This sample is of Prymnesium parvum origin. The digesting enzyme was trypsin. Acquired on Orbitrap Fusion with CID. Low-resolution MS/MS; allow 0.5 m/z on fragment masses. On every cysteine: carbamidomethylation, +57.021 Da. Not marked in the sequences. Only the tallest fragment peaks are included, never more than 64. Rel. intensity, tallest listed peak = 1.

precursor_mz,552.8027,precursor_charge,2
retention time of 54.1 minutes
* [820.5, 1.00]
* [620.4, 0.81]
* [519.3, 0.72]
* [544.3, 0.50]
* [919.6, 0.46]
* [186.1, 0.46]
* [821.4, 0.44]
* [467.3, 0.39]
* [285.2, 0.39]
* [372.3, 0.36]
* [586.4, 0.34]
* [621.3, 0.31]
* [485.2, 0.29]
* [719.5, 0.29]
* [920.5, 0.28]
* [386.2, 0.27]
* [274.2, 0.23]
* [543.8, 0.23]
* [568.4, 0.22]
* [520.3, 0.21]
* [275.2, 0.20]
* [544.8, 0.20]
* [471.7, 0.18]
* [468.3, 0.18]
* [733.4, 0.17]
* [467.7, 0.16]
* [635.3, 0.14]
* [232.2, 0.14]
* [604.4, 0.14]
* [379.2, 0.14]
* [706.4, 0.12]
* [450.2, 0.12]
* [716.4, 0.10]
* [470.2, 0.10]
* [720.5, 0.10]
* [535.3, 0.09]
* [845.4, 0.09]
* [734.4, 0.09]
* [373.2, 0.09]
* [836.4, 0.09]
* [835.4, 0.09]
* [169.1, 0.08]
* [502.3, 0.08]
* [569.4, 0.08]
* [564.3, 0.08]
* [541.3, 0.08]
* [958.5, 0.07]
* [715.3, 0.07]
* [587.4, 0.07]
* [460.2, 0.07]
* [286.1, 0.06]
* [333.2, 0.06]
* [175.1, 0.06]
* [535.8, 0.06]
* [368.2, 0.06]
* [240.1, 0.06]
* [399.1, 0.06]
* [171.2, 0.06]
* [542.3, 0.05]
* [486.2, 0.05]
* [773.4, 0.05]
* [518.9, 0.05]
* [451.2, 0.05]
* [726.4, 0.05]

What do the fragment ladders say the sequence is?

Charge 2+ and m/z 552.8027 put the neutral mass of the precursor at 1103.591 Da.

y ladder from the C-terminus, baseline water + proton = 19.018:
y2 275.2: +256.2 = maybe K/Q + K/Q
y3 372.3: +97.1 = P
y4 519.3: +147.0 = F
y5 620.4: +101.1 = T
y6 719.5: +99.1 = V
y7 820.5: +101.0 = T
y8 919.6: +99.1 = V
MH+ - last y ion: 185.0 = a mass that would fit A + N, or G + K/Q

b series, read from the N-terminus, beginning at a proton (1.007):
b2 186.1: +185.1 = a mass that would fit A + N, or G + K/Q
b3 285.2: +99.1 = V
b4 386.2: +101.0 = T
b5 485.2: +99.0 = V
b6 586.4: +101.2 = T
b7 733.4: +147.0 = F
b9 958.5: +225.1 = a mass that would fit K/Q + P
Delta mass, final b ion to full peptide (MH+ minus water): 128.1 = K/Q

From b 958.5, y 275.2 and the neutral mass: 128.1 = K/Q

What the steps support is <185.1>VTVTFP(K/Q)(K/Q); they leave the rest open.

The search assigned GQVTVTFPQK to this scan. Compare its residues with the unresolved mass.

- GQ: calculated 185.080, observed 185.1
Total: 1103.598 Da calculated, 1103.591 Da from the precursor.

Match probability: 99%
Peak labels: b2-NH3 at 169.1, b2 at 186.1, y2 at 275.2, b3 at 285.2, b4-H2O at 368.2, y3 at 372.3, y3 iso1 at 373.2, b4 at 386.2, y8++ at 460.2, b5-H2O at 467.3, b5 at 485.2, b5 iso1 at 486.2, y4-NH3 at 502.3, y4 at 519.3, y4 iso1 at 520.3, p-H2O++ at 544.3, b6-H2O at 568.4, b6 at 586.4, b6 iso1 at 587.4, y5 at 620.4, y5 iso1 at 621.3, b7-NH3 at 716.4, y6 at 719.5, y6 iso1 at 720.5, b7 at 733.4, b7 iso1 at 734.4, y7 at 820.5, y7 iso1 at 821.4, y8 at 919.6, y8 iso1 at 920.5, b9 at 958.5